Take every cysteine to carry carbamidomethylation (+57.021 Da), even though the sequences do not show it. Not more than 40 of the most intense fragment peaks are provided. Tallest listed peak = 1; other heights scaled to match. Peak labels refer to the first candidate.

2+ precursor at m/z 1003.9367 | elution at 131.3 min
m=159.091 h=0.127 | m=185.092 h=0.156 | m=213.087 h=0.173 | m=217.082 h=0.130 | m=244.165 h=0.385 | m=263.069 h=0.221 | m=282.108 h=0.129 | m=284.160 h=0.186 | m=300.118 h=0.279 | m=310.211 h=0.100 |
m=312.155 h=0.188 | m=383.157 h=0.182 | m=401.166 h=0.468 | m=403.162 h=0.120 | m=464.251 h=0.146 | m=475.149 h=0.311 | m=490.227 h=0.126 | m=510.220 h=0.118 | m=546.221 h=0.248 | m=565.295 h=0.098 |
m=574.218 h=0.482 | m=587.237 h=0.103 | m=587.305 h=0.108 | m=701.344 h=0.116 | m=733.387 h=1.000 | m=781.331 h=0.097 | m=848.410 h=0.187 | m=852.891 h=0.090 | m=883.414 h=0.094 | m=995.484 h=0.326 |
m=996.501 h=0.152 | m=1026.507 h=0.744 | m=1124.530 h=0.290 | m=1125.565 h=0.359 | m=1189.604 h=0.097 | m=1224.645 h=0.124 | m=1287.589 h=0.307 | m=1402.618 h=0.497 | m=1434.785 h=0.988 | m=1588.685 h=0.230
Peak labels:
m/z 244.165: y2 +PK
m/z 464.251: y4 +GY
m/z 565.295: y5 +T
m/z 733.387: y7 +PA
m/z 848.410: y8 +D
m/z 995.484: y9 +F
m/z 1124.530: y10 +E
m/z 1287.589: y11 +Y
m/z 1402.618: y12 +D
m/z 1588.685: y13 +W
m/z 217.082: b2 +DT
m/z 300.118: b3-H2O
m/z 401.166: b4-H2O
m/z 587.237: b5-H2O
m/z 185.092: internal DP-CO
m/z 213.087: internal DP
m/z 403.162: internal TWD
m/z 490.227: internal TTTW
m/z 159.091: imm W
Best hit: DTTTWDYEFDPATGYPK 0.99
Modifications: none
Formula: C92H123N19O32
Backbone bonds with an ion: 11 of 16
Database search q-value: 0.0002
Protein: Formate dehydrogenase alpha subunit (fdoG, O67146)
Position in protein: 337-353
Neutral mass: 2005.859 Da
Stretches of unproven order: D1-T2, P11-A12, G14-Y15, P16-K17

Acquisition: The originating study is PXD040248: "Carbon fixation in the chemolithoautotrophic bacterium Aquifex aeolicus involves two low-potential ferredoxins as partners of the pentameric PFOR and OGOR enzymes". The sample under study is from Aquifex aeolicus. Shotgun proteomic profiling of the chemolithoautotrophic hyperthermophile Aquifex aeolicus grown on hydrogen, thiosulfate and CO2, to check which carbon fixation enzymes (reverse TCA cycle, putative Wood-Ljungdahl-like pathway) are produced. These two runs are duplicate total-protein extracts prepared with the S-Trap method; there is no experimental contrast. The sample: strain: VF5; material: cells; medium: SME mineral medium with thiosulfate under H2/CO2; time: late exponential phase; extract: total protein extract (5% SDS), S-Trap digestion. Proteins were cut into peptides with trypsin. Spectra from Q Exactive, fragmentation method HCD.